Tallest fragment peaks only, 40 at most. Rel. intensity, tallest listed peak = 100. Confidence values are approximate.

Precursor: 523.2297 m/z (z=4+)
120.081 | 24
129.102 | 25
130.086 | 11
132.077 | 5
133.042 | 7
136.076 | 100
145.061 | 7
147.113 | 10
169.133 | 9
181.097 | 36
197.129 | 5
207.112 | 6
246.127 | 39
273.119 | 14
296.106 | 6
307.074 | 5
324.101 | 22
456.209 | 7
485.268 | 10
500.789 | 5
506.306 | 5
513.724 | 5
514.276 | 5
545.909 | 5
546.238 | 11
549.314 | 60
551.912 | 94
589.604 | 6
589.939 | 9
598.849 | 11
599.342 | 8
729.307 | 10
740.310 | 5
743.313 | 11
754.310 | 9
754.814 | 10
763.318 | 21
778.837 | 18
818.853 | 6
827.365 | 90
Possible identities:
#1 YC[Carbamidomethyl]IPVC[Carbamidomethyl]RDDC[Carbamidomethyl]GRNYGGK: very likely, 90%
Mods: carbamidomethylation on C2, carbamidomethylation on C6 and carbamidomethylation on C10; Elemental formula: C85H132N28O28S3; Share of listed intensity explained: 60%; Cleavages seen: 7 of 16; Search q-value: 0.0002; Protein: Uncharacterized protein LOC113507720 (LOC113507720, A0A7E5WZZ0); Position in protein: 182-198; Residues the ladder does not order: Y1-C2, C6-D8, C10-G16
Peak labels:
y1	147.11
y8(2+)	456.21
y9(2+)	513.72
y12(2+)	729.31
y13(2+)	778.84
y14(2+)	827.37
y14(3+)	551.91
y15(3+)	589.60
b2	324.10
y1-H2O	129.10
y1-NH3	130.09
y14-NH3(2+)	818.85
a2	296.11
internal PV-CO	169.13
internal PV	197.13
internal PVC[Carbamidomethyl]RDD	743.31
imm. C(cam)	133.04
imm. Y	136.08
y15(3+) iso1	589.94

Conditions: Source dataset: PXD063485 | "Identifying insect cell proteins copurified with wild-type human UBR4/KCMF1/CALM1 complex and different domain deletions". Taxonomy: Trichoplusia ni. Sample conditions: strain: High Five cells; material: purified recombinant human UBR4/KCMF1/CALM1 complex with copurified insect proteins; extract: HisTrap affinity and size-exclusion purification. Proteolysis: trypsin. The instrument in this experiment was Orbitrap Exploris 480; ions were fragmented by HCD.